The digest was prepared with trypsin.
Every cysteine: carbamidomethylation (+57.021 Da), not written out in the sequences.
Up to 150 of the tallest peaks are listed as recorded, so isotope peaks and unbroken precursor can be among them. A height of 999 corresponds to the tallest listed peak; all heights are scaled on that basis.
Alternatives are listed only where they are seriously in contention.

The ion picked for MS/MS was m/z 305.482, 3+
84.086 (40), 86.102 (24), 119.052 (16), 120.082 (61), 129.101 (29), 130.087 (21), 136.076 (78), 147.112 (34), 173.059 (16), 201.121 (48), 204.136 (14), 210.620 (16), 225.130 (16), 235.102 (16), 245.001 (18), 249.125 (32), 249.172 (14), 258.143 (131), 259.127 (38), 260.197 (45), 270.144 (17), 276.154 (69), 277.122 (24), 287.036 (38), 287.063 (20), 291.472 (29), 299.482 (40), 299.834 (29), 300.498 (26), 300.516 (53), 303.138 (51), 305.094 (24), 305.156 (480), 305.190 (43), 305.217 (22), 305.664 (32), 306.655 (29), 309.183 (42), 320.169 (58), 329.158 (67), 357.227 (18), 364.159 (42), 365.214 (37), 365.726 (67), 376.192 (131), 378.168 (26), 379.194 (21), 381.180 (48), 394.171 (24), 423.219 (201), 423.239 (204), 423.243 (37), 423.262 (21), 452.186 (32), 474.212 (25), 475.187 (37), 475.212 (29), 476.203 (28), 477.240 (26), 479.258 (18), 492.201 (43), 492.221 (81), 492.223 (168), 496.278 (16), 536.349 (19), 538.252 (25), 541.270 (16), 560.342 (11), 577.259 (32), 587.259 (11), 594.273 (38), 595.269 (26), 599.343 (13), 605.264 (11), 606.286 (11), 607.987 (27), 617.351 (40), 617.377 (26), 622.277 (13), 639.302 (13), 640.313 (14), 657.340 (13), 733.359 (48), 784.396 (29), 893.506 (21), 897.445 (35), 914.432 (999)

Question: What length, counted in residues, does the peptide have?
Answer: 7 amino acid residues.

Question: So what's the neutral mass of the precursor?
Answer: 913.424 Da, where the mass equals 3 times (m/z − 1.00728).

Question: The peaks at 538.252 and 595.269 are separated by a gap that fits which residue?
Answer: Gap of 57.017 observed, consistent with residue mass 57.021 for glycine (G).

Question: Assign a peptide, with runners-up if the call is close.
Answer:
- YRGDFEK | 99%

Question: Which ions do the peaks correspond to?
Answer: 147.112 y1; 276.154 y2; 423.219 y3; 538.252 y4; 595.269 y5; 376.192 y6++; 320.169 b2; 492.221 b4; 129.101 y1-H2O; 130.087 y1-NH3; 258.143 y2-H2O; 259.127 y2-NH3; 577.259 y5-H2O; 733.359 y6-H2O; 303.138 b2-NH3; 474.212 b4-H2O; 475.187 b4-NH3; 299.482 prec-H2O+++; 914.432 prec; 329.158 RGD internal; 120.082 Imm-F; 136.076 Imm-Y

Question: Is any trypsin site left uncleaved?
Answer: The missed-cleavage count is 1, with no cut after R2.